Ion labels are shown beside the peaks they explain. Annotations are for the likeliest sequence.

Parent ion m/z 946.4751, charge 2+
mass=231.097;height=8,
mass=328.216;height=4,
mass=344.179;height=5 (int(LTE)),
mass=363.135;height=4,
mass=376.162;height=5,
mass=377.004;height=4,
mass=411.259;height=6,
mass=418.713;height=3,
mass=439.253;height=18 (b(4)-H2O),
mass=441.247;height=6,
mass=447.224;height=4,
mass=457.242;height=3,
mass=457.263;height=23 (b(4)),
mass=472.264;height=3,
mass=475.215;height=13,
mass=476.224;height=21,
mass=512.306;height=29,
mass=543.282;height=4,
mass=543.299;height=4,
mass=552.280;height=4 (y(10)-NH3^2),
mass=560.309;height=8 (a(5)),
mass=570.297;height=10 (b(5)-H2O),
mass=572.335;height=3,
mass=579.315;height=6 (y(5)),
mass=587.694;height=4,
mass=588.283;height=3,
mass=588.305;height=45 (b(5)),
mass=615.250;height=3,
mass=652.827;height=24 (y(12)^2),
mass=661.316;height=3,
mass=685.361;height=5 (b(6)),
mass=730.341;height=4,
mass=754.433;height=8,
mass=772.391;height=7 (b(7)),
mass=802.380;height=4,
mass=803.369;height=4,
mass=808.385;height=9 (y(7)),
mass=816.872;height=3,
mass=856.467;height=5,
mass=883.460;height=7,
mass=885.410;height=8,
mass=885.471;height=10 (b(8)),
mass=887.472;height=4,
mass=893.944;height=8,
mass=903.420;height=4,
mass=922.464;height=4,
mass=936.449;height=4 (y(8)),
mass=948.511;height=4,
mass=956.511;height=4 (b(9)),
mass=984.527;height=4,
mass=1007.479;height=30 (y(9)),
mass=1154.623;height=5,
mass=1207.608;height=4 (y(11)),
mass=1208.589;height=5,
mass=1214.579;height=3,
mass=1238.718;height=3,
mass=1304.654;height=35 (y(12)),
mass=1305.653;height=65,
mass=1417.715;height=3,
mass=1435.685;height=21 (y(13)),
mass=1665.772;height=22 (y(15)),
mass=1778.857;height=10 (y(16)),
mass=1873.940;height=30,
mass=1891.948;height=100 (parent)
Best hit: ILTEMPSLAQDNMTSLK
Confidence: 0.99
Modified residues: none
Monoisotopic mass: 1890.9431 Da
Matched intensity: 56%
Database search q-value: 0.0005
Neutral mass: 1890.936 Da

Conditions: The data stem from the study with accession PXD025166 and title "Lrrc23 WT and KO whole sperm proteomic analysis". The sample was taken from Mus musculus. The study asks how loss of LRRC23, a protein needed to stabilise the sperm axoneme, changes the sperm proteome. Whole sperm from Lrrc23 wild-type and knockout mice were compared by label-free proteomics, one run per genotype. Recorded for this sample: material: sperm; genotype: wild type; extract: urea lysate, trypsin digest. Proteolysis: trypsin. Data acquired on timsTOF Pro.